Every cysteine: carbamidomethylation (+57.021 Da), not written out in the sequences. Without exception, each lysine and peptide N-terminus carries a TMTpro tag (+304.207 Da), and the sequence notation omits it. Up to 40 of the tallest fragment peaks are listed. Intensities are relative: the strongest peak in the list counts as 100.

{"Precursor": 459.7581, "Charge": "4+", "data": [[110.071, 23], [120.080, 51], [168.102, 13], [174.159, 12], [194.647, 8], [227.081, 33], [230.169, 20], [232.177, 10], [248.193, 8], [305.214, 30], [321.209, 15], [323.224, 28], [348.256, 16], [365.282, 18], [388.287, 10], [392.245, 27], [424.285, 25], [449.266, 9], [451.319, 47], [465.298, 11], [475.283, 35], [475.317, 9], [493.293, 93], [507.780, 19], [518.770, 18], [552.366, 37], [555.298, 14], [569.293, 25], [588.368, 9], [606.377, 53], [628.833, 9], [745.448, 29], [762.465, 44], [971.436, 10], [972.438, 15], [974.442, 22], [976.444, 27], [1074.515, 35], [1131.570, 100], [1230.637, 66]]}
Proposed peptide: STLVGHDTFTK plus a sodium ion in place of a proton (+21.982 Da), site not determined 90%
Organism: Streptomyces avidinii
Peak assignments:
110.07: imm. H
120.08: imm. F
305.21: whole tag
392.25: b1
451.32: y1
465.30: a2
475.28: b2-H2O
493.29: b2
518.77: b7^2+
552.37: y2
569.29: b8^2+
588.37: b3-H2O
606.38: b3
762.47: b5
1131.57: y7
1230.64: y8

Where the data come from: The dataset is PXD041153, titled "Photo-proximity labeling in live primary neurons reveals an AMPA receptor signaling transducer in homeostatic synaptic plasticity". The biological source of the sample is Rattus norvegicus. Photo-proximity labeling with antibody-conjugated flavin photocatalysts was used in live primary rat neurons to biotinylate and recover proteins near the GluA1 subunit of AMPA receptors. Enriched proteins were quantified by TMT multiplexed proteomics to find interactors, leading to a calcium sensor involved in homeostatic plasticity. Sample conditions: material: primary neurons. Cleavage enzyme: trypsin. Data acquired on Orbitrap Exploris 480. Fragments with a clear isotope pattern were recalculated as singly charged ions.